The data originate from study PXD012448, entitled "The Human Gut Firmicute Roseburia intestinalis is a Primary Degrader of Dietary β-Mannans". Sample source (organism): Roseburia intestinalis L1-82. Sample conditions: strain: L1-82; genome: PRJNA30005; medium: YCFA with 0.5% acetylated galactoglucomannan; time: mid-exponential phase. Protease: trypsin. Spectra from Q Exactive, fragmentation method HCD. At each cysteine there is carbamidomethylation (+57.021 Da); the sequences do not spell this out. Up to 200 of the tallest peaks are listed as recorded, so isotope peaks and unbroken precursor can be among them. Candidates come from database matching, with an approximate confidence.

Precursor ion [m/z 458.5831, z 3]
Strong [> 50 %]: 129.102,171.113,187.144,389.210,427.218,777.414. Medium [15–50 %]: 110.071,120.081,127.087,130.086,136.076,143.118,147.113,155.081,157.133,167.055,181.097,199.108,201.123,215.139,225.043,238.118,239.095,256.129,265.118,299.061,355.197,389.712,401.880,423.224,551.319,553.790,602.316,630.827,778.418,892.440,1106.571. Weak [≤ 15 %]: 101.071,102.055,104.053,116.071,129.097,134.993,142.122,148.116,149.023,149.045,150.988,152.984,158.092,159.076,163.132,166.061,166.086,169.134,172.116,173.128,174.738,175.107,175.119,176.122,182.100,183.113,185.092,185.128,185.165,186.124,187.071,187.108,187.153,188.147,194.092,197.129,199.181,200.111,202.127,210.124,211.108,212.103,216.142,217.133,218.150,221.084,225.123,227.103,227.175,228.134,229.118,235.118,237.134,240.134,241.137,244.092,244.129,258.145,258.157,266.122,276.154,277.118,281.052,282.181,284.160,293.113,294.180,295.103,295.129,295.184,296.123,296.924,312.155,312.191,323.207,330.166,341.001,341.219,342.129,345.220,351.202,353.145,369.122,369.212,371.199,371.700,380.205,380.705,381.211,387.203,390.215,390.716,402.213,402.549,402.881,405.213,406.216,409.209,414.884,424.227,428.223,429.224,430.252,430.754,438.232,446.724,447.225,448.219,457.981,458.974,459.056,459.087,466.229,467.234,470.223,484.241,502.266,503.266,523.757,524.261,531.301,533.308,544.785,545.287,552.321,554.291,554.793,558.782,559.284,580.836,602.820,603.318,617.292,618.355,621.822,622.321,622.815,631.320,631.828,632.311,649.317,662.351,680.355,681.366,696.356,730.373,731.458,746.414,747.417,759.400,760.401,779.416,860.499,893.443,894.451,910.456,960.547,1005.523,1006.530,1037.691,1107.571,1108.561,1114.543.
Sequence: LGPTLDPEKFEK, confident, 99%
Formula: C63H100N14O20
Monoisotopic mass: 1372.7238 Da
Bond coverage: 11 of 11
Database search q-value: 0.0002
Residues the ladder does not order: none
Explained peaks: 102.055 [imm E], 120.081 [imm F], 129.102 [y1-H2O], 130.086 [y1-NH3], 143.118 [a2], 147.113 [y1], 148.116 [y1 iso1], 171.113 [b2], 172.116 [b2 iso1], 238.118 [internal GPT-H2O], 256.129 [internal GPT], 258.145 [y2-H2O], 276.154 [y2], 294.180 [internal PTL-H2O], 295.184 [internal PTL-H2O iso1], 312.155 [internal TLD-H2O], 312.191 [internal PTL], 330.166 [internal TLD], 341.219 [a4], 342.129 [internal DPE], 351.202 [b4-H2O], 355.197 [internal PEK], 369.212 [b4], 380.205 [y6-H2O++], 380.705 [y6-H2O++ iso1], 381.211 [y6-H2O++ iso2], 389.210 [y6++], 389.712 [y6++ iso1], 390.215 [y6++ iso2], 390.716 [y6++ iso3], 401.880 [y10+++], 402.213 [y10+++ iso1], 402.549 [y10+++ iso2], 402.881 [y10+++ iso3], 405.213 [y3-H2O], 406.216 [y3-H2O iso1], 423.224 [y3], 424.227 [y3 iso1], 427.218 [internal PTLD], 428.223 [internal PTLD iso1], 429.224 [internal PTLD iso2], 446.724 [y7++], 447.225 [y7++ iso1], 470.223 [internal DPEK], 502.266 [internal PEKF], 503.266 [internal PEKF iso1], 533.308 [y4-H2O], 544.785 [y9-H2O++], 545.287 [y9-H2O++ iso1], 551.319 [y4], 552.321 [y4 iso1], 553.790 [y9++], 554.291 [y9++ iso1], 554.793 [y9++ iso2], 602.316 [y10++], 602.820 [y10++ iso1], 603.318 [y10++ iso2], 621.822 [y11-H2O++], 622.321 [y11-H2O++ iso1], 630.827 [y11++], 662.351 [y5-H2O], 680.355 [y5], 759.400 [y6-H2O], 760.401 [y6-H2O iso1], 777.414 [y6], 778.418 [y6 iso1], 779.416 [y6 iso2], 892.440 [y7], 893.443 [y7 iso1], 894.451 [y7 iso2], 1005.523 [y8], 1006.530 [y8 iso1], 1106.571 [y9], 1107.571 [y9 iso1]